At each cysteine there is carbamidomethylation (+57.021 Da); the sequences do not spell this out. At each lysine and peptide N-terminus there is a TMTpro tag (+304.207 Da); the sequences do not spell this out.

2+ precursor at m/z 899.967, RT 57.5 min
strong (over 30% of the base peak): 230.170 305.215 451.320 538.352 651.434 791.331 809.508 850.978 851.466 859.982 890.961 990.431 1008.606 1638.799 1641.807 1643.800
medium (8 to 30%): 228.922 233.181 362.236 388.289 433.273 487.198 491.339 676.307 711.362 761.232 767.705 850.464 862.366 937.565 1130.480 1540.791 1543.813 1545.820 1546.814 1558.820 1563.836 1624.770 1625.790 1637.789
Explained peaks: {"y1": 451.320, "y2": 538.352, "y3": 651.434, "y5": 809.508, "y6": 937.565, "y7": 1008.606, "b1": 362.236, "b2": 433.273, "b3": 676.307, "b4": 791.331, "b5": 862.366, "b6": 990.431, "b8-H2O": 1130.480, "precursor-H3PO4^2+": 850.978, "precursor-H2O^2+": 890.961, "whole tag": 305.215}
Possible peptides:
1. GAY(+79.97)DAQGTLSK - confident
Formula: C63[13C]14H126N15[15N]4O27P | Backbone bonds with an ion: 9 of 10 | Observed mass: 1797.919 Da | Order taken from the database: G7-T8

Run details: Sample source (organism): Mus musculus. Recorded for this sample: material: whole brain; time: postnatal day 21; extract: phosphopeptide immunoaffinity enrichment. Cleaved with trypsin. MS instrument: Orbitrap Fusion | fragmentation: HCD.